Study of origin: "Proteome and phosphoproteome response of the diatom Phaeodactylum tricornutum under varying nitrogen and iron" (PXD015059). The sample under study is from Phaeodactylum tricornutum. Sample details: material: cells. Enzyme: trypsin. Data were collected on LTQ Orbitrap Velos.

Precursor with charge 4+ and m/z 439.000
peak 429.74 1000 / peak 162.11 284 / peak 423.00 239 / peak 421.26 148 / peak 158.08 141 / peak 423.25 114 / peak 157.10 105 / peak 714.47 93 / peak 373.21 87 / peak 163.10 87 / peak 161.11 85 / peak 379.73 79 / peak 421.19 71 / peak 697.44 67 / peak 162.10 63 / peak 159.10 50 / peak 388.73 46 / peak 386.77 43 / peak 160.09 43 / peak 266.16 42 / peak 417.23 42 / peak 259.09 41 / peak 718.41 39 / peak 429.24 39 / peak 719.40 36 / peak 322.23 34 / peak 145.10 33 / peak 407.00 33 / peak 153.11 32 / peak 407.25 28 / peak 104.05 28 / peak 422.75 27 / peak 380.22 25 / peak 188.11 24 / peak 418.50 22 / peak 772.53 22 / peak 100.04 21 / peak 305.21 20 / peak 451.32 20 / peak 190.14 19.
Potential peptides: {"[+304.2054]-AEM[+15.9949]M[+15.9949]HRLPK[+304.2054]": "45%"}
Neutral mass: 1751.971 Da
Interpreted peaks:
104.05 → immonium M
423.00 → precursor-CH4SO 4+
423.25 → precursor-CH4SO 4+ M+1
451.32 → y1